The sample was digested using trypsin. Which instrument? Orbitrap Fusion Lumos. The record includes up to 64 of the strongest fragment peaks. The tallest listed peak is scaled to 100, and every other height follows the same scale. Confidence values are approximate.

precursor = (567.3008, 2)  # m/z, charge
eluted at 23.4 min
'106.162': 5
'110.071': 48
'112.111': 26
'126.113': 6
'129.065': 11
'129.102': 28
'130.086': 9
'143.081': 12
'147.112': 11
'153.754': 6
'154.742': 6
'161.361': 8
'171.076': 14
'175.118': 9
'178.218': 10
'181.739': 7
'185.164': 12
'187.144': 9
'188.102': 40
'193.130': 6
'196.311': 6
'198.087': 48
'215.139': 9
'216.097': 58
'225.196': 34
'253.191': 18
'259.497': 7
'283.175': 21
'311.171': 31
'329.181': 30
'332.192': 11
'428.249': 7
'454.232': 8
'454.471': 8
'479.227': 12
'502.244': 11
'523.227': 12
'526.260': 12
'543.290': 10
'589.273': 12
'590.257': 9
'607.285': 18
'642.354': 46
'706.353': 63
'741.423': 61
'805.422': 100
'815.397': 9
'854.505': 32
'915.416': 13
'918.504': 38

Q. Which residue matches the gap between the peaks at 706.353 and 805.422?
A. A residue mass of 99.068, that of valine (V), matches the observed gap of 99.069.

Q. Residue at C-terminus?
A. K (lysine).

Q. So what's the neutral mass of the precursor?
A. The m/z less the proton mass (1.00728), all multiplied by 2, is 1132.587 Da.

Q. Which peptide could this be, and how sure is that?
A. NTIVVQM(+15.99)GGAK
Confidence: very high, 99%

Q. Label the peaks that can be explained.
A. 129.065: GA internal, 129.102: y1-H2O+, 130.086: y1-NH3+, 147.112: y1+, 187.144: TI-CO internal, 188.102: a2+, 198.087: b2-H2O+, 215.139: TI internal, 216.097: b2+, 311.171: b3-H2O+, 329.181: b3+, 332.192: y4+, 428.249: b4+, 479.227: y5+, 543.290: y6-CH4SO+, 590.257: y6-NH3+, 607.285: y6+, 642.354: y7-CH4SO+, 706.353: y7+, 741.423: y8-CH4SO+, 805.422: y8+, 854.505: y9-CH4SO+, 918.504: y9+

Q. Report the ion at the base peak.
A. The identity of the m/z 805.422 peak is y8+: the last 8 residues (VVQMGGAK), charge 1+.

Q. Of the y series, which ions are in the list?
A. y1, y4, y5, y6, y7, y8 and y9.